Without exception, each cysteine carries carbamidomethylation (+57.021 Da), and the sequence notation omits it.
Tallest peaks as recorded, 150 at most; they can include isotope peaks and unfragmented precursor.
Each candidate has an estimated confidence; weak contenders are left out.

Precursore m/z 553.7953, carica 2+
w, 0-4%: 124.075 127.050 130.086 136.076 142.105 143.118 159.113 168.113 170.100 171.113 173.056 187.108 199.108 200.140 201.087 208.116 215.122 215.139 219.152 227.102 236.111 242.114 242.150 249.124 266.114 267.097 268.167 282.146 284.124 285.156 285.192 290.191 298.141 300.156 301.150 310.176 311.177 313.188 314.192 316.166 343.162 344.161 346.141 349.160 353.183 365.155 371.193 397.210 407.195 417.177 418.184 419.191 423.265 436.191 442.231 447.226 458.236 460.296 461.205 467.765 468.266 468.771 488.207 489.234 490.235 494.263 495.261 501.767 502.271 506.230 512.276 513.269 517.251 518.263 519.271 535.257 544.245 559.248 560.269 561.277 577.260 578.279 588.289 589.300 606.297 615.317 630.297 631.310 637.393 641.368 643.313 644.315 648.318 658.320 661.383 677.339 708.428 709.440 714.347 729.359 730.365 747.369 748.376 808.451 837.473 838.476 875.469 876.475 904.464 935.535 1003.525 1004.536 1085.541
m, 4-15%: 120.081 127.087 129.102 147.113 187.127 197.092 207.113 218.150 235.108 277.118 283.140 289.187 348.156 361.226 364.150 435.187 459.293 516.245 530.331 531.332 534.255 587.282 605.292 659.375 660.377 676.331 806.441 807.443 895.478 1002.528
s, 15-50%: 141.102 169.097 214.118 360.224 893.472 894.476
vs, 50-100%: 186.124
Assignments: y1 +K at 147.113, y2 +A at 218.150, y3 +A at 289.187, y4 +A at 360.224, y5 +V at 459.293, y6 +A at 530.331, y7 +E at 659.375, y8 +F at 806.441, y9 +S at 893.472, b2 +NV at 214.118, b3 +S at 301.150, b5 +FE at 577.260, b7 +AV at 747.369, y1-H2O at 129.102, y1-NH3 at 130.086, y2-H2O at 200.140, y7-H2O at 641.368, y9-H2O at 875.469, b2-NH3 at 197.092, b3-H2O at 283.140, b3-NH3 at 284.124, b5-H2O at 559.248, b7-H2O at 729.359, a2 at 186.124, internal AV-CO at 143.118, internal VS-CO at 159.113, internal VS-H2O at 169.097, internal AV at 171.113, internal VS at 187.108, internal EA at 201.087, internal SF-CO at 207.113, internal SF at 235.108, internal AVA at 242.150, internal FE-CO at 249.124, internal FE at 277.118, internal EAV-H2O at 282.146, internal EAV at 300.156, internal AVAA at 313.188, internal SFE-H2O at 346.141, internal FEA at 348.156, internal SFE at 364.150, internal EAVA at 371.193, internal SFEA at 435.187, internal FEAV at 447.226, immonium F at 120.081, internal VS-H2O 13C at 170.100, a2 13C at 187.127, internal SF-CO 13C at 208.116, b2 13C at 215.122, y2 13C at 219.152, internal SF 13C at 236.111, y3 13C at 290.191, internal AVAA 13C at 314.192, internal FEA 13C at 349.160, y4 13C at 361.226, internal SFE 13C at 365.155, internal SFEA 13C at 436.191, y5 13C at 460.296, y6 13C at 531.332, y7 13C at 660.377, y7 13C2 at 661.383, b7-H2O 13C at 730.365, b7 13C at 748.376, y8 13C at 807.443, y8 13C2 at 808.451, y9-H2O 13C at 876.475, y9 13C at 894.476, y9 13C2 at 895.478
Plausible peptides:
  NVSFEAVAAAK, probability 0.99
Mods: none
Mass error: -0.7 ppm
Bond coverage: 9 of 10
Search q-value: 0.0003
Observed mass: 1105.576 Da

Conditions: The proteins had been digested by trypsin. Fragmentation was carried out by HCD, with Q Exactive HF as the instrument.